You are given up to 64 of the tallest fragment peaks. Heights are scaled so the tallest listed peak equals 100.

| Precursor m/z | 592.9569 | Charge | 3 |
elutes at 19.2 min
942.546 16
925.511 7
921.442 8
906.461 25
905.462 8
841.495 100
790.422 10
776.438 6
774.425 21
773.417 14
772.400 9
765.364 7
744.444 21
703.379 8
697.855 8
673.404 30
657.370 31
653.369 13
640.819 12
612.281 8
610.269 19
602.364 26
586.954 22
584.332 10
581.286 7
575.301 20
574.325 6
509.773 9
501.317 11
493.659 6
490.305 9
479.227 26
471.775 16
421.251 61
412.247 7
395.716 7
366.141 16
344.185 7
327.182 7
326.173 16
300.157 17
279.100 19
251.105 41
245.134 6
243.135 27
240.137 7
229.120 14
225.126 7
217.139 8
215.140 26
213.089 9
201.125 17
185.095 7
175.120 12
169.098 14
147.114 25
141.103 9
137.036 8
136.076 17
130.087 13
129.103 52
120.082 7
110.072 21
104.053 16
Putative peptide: ETHLM(ox)MLDHYSQKK
Confidence in the match: 45%
Other possibilities: ETH(ox)LMMLDHYSQKK (confidence 45%); ETHLMM(ox)LDHYSQKK (confidence 5%)
Taxon: Acididesulfobacillus acetoxydans
Ion assignments for the first candidate:
104.053,imm M
110.072,imm H
129.103,y1-H2O
130.087,y1-NH3
136.076,imm Y
147.114,y1
213.089,b2-H2O
327.182,y5^2
395.716,y6^2
490.305,y4
509.773,y8^2
575.301,y9^2
586.954,prec-H2O^3
610.269,b5-H2O
653.369,y5
765.364,y12-NH3^2
772.400,y6-H2O
790.422,y6
905.462,y7
Looks chimeric with: ELTPAATAALAR/2 at m/z 592.84, with y1 175.120, b2 243.135, b3 344.185, y5 501.317, y6 602.364, y7 673.404, y8 744.444, y9 841.495, y10 942.546

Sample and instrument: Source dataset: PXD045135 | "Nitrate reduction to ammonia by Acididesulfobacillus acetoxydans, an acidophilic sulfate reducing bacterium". The sample analysed here came from Acididesulfobacillus acetoxydans. Recorded for this sample: strain: DSM 29876; material: cells; medium: anoxic basal medium with glycerol and yeast extract; time: mid-exponential phase; treatment: nitrate as electron acceptor (20 mM nitrate). The peptides come from proteins digested with trypsin. Precursors were fragmented using HCD; instrument: Orbitrap Exploris 480.